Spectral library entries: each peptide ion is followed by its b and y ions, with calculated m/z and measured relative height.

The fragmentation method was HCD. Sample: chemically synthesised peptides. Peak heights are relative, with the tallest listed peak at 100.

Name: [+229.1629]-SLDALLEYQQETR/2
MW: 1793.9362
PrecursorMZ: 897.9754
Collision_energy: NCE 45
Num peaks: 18
175.119 39 y1
276.167 43 y2
317.202 48 b1
405.209 6 y3
430.286 13 b2
533.268 5 y4
545.313 100 b3
616.350 63 b4
661.326 3 y5
729.434 45 b5
824.390 11 y6
842.518 13 b6
953.432 3 y7
971.561 12 b7
1066.516 3 y8
1134.624 1 b8
1179.600 2 y9
1250.638 8 y10

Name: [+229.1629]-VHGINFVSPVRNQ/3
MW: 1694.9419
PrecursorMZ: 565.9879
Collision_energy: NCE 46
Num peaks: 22
147.076 8 y1
233.652 82 b2++
261.119 5 y2
262.163 62 b3++
307.174 5 y5++
318.705 17 b4++
329.239 59 b1
375.727 64 b5++
417.220 9 y3
449.261 9 b6++
466.298 42 b2
516.289 11 y4
523.319 100 b3
542.311 2 b8++
613.342 34 y5
636.403 15 b4
700.374 52 y6
750.446 21 b5
799.442 16 y7
897.514 2 b6
946.510 4 y8
1060.553 4 y9

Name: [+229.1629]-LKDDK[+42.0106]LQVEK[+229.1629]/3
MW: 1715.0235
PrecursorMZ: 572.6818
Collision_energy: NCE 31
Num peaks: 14
366.726 9 y4++
376.276 66 y1
436.258 49 b5++
471.349 9 b2
492.800 17 b6++
505.318 100 y2
556.829 18 b7++
604.387 82 y3
606.363 5 b8++
701.403 21 b4
732.445 56 y4
845.529 12 y5
871.509 34 b5
984.593 18 b6

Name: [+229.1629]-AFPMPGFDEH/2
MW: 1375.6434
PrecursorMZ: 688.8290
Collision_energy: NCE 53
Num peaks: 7
156.077 94 y1
285.119 4 y2
301.207 100 b1
400.146 2 y3
448.276 78 b2
545.328 9 b3
676.369 7 b4

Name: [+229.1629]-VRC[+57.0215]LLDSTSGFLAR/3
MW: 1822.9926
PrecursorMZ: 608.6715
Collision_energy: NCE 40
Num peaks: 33
175.119 74 y1
243.174 19 b2++
246.156 10 y2
323.189 22 b3++
329.239 8 b1
359.240 9 y3
379.731 13 b4++
436.273 12 b5++
485.340 9 b2
493.786 100 b6++
506.309 8 y4
563.330 26 y5
587.826 11 b8++
631.342 16 b9++
645.370 3 b3
650.362 42 y6
659.853 57 b10++
733.387 20 b11++
748.388 3 y13++
751.410 21 y7
758.454 6 b4
789.929 4 b12++
825.448 6 b13++
838.442 78 y8
871.539 3 b5
953.469 41 y9
986.565 11 b6
1066.553 14 y10
1073.598 2 b7
1179.637 5 y11
1318.699 12 b10
1339.667 5 y12
1465.767 3 b11